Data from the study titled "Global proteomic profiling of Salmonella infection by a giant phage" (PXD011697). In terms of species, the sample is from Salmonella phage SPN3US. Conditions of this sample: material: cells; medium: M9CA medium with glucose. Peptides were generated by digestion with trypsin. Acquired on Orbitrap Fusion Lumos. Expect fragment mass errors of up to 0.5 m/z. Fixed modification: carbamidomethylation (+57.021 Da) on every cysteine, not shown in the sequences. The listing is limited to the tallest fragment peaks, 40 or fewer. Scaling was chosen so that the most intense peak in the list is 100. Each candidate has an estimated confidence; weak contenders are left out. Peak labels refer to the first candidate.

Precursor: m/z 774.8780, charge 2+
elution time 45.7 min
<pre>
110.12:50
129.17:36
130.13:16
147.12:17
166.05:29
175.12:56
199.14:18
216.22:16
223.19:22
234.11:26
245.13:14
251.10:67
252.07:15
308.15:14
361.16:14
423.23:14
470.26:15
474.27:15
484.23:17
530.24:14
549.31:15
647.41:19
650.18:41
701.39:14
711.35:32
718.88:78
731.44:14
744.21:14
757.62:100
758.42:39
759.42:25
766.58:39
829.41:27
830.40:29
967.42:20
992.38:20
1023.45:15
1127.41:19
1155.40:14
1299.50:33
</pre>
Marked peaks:
175.12 y(1) +R
361.16 y(2) +W
474.27 y(3) +L
701.39 y(5) +NI
758.42 y(6) +G
829.41 y(7) +A
484.23 y(8)++ +H
650.18 y(11)++ +GDC
251.10 b(2) +LH
308.15 b(3) +G
423.23 b(4) +D
830.40 b(8)-H2O
223.19 a(2)
110.12 immonium H
759.42 y(6) isotope
First choice: LHGDCHAGNILWR
Estimated confidence: confident, 99%
Modifications: only the fixed ones; Chemical formula: C67H101N23O18S; Calculated monoisotopic mass: 1547.7416 Da; Mass error: -0.1 ppm; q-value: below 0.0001